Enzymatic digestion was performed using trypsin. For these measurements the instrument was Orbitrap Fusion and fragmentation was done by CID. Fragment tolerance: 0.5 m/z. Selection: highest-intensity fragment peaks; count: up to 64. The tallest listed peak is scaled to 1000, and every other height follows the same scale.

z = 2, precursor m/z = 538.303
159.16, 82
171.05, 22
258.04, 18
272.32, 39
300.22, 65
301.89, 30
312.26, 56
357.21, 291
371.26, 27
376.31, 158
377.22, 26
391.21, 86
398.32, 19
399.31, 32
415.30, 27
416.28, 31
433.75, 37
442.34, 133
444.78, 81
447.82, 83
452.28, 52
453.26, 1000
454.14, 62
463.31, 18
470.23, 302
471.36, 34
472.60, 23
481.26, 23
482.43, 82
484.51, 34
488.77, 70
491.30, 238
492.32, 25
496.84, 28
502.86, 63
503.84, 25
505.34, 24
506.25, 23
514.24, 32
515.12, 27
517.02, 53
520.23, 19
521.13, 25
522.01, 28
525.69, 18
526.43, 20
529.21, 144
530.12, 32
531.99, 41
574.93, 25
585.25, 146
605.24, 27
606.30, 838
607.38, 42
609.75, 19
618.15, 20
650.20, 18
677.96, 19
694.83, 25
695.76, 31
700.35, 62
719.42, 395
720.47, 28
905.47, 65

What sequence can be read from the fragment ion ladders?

The 2+ precursor at m/z 538.303 corresponds to a neutral mass of 1074.591 Da.

Series: y; read from: C-terminus; start: water plus a proton (19.018):
y1 376.31: +357.29 = K(+229.16)
y2 491.30: +114.99 = D
y3 606.30: +115.00 = D
y4 719.42: +113.12 = L/I
y5 905.47: +186.05 = W
Gap from the last y ion to MH+: 170.13 = a gap that may be A + V, or G + L/I (this step gives no order)

The b series goes from the N-terminus, and its starting value is a proton (1.007):
b2 171.05: +170.04 = a gap that may be A + V, or G + L/I (this step gives no order)
b3 357.21: +186.16 = W
b4 470.23: +113.02 = L/I
b5 585.25: +115.02 = D
b6 700.35: +115.10 = D
From the end of the b ladder to the whole peptide (MH+, less water): 357.24 = K(+229.16)

Putting the steps together: [170.04]WLDDK[TMT6plex]. This is not a full sequence. L = Leu or Ile.

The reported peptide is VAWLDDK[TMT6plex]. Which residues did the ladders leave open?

170.04 Da is VA, whose residues add up to 170.106.
The peptide's calculated mass is 1074.591 Da.

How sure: confident
Assigned peaks:
- 376.31: y1
- 491.30: y2
- 606.30: y3
- 719.42: y4
- 905.47: y5
- 453.26: y5²⁺
- 488.77: y6²⁺
- 171.05: b2
- 357.21: b3
- 470.23: b4
- 585.25: b5
- 700.35: b6
- 452.28: b4-H2O
- 442.34: a4
- 529.21: precursor-H2O²⁺
- 159.16: imm W
- 377.22: y1 iso1
- 471.36: b4 iso1
- 492.32: y2 iso1
- 607.38: y3 iso1
- 720.47: y4 iso1